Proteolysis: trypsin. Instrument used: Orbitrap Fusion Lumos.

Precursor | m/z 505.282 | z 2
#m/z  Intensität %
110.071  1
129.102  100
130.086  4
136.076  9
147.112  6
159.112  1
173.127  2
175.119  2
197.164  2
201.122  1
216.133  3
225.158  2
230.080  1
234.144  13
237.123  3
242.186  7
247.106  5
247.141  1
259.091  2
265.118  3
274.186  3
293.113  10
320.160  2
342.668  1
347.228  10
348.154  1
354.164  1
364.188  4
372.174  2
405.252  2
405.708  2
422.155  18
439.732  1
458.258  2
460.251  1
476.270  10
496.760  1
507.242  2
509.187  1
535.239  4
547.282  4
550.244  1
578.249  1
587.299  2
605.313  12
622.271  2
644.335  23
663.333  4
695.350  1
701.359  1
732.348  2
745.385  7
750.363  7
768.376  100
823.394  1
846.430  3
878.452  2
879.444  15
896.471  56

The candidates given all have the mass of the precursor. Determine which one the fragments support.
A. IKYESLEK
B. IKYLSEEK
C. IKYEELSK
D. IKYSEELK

Answer: C
Totals of matched b and y ions: 7 for A, 6 for B, 10 for C and 7 for D.

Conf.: very high, 99%
Explained peaks:
129.102 → y1-H2O
130.086 → y1-NH3
136.076 → Imm-Y
147.112 → y1
173.127 → int. LS-CO
201.122 → int. LS
216.133 → y2-H2O
225.158 → b2-NH3
234.144 → y2
242.186 → b2
259.091 → int. EE
265.118 → int. YE-CO
293.113 → int. YE
347.228 → y3
354.164 → int. EEL-H2O
372.174 → int. EEL
405.252 → b3
422.155 → int. YEE
439.732 → y7-H2O²⁺
458.258 → y4-H2O
476.270 → y4
535.239 → int. YEEL
587.299 → y5-H2O
605.313 → y5
663.333 → b5
750.363 → y6-H2O
768.376 → y6
846.430 → b7-NH3
878.452 → y7-H2O
879.444 → y7-NH3
896.471 → y7